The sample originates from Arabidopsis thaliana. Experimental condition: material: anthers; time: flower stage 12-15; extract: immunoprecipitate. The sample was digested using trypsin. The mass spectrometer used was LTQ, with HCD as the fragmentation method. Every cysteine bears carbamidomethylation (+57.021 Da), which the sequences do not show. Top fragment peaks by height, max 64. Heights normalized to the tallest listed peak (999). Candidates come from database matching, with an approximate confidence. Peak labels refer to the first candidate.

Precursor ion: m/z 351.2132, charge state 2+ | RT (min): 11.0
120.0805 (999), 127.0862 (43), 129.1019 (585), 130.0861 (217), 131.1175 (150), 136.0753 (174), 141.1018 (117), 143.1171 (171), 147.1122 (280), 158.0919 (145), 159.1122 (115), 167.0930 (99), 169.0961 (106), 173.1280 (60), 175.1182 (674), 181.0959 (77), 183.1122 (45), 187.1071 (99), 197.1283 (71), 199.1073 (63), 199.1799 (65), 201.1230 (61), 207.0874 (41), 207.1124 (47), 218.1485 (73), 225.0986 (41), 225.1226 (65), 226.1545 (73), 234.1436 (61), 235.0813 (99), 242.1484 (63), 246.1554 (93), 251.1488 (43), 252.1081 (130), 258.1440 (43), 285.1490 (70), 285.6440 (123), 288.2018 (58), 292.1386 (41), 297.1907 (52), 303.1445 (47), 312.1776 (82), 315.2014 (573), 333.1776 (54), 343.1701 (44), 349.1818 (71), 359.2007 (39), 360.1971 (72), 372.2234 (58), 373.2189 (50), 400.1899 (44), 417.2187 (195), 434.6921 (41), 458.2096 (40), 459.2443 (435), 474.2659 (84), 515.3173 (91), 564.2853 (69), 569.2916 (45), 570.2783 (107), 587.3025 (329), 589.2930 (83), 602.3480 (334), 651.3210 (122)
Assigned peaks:
129.1019 y1-H2O
315.2014 y3
602.3480 y6
147.1122 y1
130.0861 y1-NH3
159.1122 a2
169.0961 b2-H2O
187.1071 b2
515.3173 y5
218.1485 y2
201.1230 y2-NH3
297.1907 y3-H2O
Candidate: VSSLPAK
How sure: highly likely
Other possibilities: none
Chemical formula: C31H56N8O10
Monoisotopic mass: 700.4119 Da
Precursor error: -0.1 ppm